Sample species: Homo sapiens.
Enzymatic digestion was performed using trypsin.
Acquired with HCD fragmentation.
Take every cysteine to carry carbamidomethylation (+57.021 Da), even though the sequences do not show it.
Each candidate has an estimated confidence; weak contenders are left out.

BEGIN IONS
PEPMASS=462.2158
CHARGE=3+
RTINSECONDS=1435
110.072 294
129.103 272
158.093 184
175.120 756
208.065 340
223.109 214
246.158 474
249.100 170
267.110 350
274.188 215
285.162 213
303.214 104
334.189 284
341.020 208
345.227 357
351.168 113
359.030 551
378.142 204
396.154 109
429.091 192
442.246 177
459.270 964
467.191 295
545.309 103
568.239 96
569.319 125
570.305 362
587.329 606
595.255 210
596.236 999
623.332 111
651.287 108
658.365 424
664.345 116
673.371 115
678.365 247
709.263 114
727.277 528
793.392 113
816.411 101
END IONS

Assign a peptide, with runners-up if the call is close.
HQ[Deamidated]EAEMAQNAVR
Confidence: 99%
Alternatives: none

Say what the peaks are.
175.120: y1 +R; 274.188: y2 +V; 345.227: y3 +A; 459.270: y4 +N; 587.329: y5 +Q; 658.365: y6 +A; 267.110: b2 +HQ[Deamidated]; 396.154: b3 +E; 467.191: b4 +A; 596.236: b5 +E; 727.277: b6 +M; 158.093: y1-NH3; 442.246: y4-NH3; 570.305: y5-NH3; 249.100: b2-H2O; 378.142: b3-H2O; 709.263: b6-H2O; 568.239: a5; 110.072: H immonium

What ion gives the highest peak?
That's b5 at m/z 596.236, in other words the first 5 residues (HQEAE), charge 1+.

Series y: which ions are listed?
y1, y2, y3, y4, y5 and y6.